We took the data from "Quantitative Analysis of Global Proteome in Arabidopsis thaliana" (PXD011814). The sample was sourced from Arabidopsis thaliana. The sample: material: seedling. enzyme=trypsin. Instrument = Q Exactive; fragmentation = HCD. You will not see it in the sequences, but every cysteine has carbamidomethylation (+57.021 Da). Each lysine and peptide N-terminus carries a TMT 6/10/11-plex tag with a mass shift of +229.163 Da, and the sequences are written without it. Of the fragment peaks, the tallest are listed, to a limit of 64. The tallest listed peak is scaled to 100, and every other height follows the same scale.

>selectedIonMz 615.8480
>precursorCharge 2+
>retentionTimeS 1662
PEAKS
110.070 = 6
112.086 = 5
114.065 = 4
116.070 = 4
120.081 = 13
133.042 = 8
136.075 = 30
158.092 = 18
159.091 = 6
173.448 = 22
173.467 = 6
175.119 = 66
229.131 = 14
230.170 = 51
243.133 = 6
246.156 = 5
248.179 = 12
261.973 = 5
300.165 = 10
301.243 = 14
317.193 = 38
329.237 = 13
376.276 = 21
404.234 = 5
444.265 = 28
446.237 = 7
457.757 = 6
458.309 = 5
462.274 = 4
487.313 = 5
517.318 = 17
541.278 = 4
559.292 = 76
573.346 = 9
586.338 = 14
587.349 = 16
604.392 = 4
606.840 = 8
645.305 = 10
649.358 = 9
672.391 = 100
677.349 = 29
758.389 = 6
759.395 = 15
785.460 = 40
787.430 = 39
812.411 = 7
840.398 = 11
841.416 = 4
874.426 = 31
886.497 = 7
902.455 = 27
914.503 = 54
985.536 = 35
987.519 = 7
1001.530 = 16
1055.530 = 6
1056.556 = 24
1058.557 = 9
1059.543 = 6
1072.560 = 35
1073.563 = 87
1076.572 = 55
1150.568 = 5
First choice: VDDLLEAAR (prob. 99%)
Mods: only the fixed ones; Chemical formula: C50[13C]4H92N13[15N]O18; Calculated mass: 1229.6819 Da; Error: -0.3 ppm; Explained intensity: 44%; Backbone bonds with an ion: 7 of 8; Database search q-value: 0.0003; From protein: Uncharacterized protein At5g12320 (At5g12320, Q94CL0); Organism: Arabidopsis thaliana; Observed mass: 1229.681 Da; Residues whose order the peaks leave open: none
Annotated peaks:
  559.292 b3
  175.119 y1
  914.503 b6
  230.170 whole tag
  785.460 b5
  787.430 y7
  317.193 y3
  985.536 b7
  444.265 b2
  902.455 y8
  158.092 y1-NH3
  301.243 a1
  229.131 y2-NH3
  329.237 b1
  300.165 y3-NH3
  606.840 parent-H2O(2+)
  446.237 y4
  243.133 internal-LE
  246.156 y2
  112.086 immonium R-NH3
  541.278 b3-H2O